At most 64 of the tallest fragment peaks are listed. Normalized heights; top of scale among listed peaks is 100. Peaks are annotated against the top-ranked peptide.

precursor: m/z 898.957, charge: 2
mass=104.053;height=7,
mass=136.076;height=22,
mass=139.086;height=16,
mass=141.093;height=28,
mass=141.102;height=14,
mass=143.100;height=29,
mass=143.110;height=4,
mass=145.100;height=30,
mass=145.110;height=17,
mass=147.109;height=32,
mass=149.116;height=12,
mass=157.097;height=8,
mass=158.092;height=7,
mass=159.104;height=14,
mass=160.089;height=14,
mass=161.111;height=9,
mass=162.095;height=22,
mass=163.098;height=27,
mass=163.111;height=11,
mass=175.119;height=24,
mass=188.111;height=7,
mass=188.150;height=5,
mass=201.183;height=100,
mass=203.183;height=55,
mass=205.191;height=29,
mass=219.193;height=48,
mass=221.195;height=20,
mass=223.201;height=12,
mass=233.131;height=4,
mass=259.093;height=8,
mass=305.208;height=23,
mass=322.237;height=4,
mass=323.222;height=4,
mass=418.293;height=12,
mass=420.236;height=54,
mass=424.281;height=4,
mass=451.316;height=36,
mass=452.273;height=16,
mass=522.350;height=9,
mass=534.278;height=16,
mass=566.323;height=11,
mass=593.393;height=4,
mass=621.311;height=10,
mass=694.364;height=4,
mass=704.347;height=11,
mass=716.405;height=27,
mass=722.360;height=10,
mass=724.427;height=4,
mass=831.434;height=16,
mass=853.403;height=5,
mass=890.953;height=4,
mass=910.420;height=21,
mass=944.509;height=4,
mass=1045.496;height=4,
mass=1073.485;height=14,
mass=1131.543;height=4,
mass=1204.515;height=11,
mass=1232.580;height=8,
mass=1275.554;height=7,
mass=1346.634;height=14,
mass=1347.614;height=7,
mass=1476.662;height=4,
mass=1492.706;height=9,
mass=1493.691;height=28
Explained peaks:
ion	m/z
y(1)	451.316
y(2)	522.350
y(3)	593.393
y(4)	724.427
y(6)	944.509
b(1)	420.236
b(2)	534.278
b(3)	621.311
b(4)	722.360
b(5)	853.403
b(6)	910.420
b(7)	1073.485
b(8)	1204.515
b(9)	1275.554
b(4)-H2O	704.347
a(4)	694.364
imm(M)	104.053
imm(Y)	136.076
Sequences that fit:
#1 [+304.2054]-DNSTMGYMAAK[+304.2054] (99%)
Cleavages seen: 10 of 10
Source protein: Heat shock protein HSP 90-alpha (HSP90AA1, P07900)
Species: Homo sapiens
Precursor neutral mass: 1795.899 Da
Residues the ladder does not order: none

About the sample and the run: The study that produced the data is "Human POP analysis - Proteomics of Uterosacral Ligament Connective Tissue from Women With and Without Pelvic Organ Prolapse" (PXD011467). The sample was obtained from Homo sapiens. Conditions of this sample: material: uterosacral ligament connective tissue. Proteolytic enzyme: trypsin. Spectrometer: Q Exactive.